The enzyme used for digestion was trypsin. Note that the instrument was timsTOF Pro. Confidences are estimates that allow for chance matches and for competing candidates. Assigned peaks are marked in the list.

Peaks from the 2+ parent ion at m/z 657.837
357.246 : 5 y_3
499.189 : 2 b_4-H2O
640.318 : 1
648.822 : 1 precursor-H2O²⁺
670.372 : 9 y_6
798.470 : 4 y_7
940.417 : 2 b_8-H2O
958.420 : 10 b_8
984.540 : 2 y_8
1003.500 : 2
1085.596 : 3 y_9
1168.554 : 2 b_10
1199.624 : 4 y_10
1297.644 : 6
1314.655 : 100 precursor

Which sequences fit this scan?
DNTWKPTDPIK
Confidence in the match: very high

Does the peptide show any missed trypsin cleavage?
No missed cleavages.

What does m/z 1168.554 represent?
Ion: b_10. m/z: 1168.554. Corresponds to the first 10 residues (DNTWKPTDPI), charge 1+.

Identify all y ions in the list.
y3, y6, y7, y8, y9 and y10.

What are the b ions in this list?
b8 and b10.